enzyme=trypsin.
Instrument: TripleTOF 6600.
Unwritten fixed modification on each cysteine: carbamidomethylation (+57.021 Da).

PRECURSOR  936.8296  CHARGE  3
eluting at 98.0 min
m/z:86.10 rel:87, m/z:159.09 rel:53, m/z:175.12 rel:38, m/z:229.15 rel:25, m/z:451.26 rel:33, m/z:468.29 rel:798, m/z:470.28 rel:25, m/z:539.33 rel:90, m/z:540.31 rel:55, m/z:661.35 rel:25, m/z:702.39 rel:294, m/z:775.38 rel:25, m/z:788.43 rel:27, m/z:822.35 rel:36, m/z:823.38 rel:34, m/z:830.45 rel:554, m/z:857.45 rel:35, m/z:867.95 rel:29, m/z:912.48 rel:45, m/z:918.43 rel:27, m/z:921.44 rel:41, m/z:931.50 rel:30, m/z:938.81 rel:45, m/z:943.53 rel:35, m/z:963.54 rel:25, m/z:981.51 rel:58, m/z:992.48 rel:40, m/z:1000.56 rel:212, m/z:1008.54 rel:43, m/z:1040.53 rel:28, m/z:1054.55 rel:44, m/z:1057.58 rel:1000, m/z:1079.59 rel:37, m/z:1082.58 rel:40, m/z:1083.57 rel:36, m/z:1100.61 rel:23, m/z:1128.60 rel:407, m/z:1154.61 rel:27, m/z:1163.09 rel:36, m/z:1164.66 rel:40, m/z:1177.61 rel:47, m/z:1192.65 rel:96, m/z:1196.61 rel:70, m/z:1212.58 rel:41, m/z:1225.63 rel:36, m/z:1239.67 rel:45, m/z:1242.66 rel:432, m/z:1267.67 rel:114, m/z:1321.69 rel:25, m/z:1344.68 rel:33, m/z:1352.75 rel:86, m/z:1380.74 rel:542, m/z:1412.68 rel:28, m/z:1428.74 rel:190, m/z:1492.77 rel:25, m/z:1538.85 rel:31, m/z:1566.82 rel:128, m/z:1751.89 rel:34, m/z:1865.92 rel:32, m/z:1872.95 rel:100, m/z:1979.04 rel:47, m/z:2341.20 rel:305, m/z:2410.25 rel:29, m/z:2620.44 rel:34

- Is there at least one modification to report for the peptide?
  No reportable modification.

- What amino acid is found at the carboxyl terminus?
  R, arginine.

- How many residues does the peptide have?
  It has 26 residues.

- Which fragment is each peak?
  immonium L/I (86.10), immonium W (159.09), y1 (175.12), y4-NH3 (451.26), y4 (468.29), y5 (539.33), y6 (702.39), y7 (830.45), b16-NH3^2 (867.95), b8 (912.48), y8 (943.53), b19-NH3^2 (981.51), y9 (1000.56), y10 (1057.58), b10 (1082.58), y11 (1128.60), b11 (1196.61), y12-NH3 (1225.63), a12 (1239.67), y12 (1242.66), b12 (1267.67), a13 (1352.75), b13 (1380.74), y13 (1428.74), b14 (1566.82), b16 (1751.89), b18 (1865.92), b19 (1979.04), b22 (2341.20), y22 (2410.25), y24 (2620.44)

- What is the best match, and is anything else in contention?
  1) STPLEIDRGLNALWNAGGIQYAPPVR (0.99)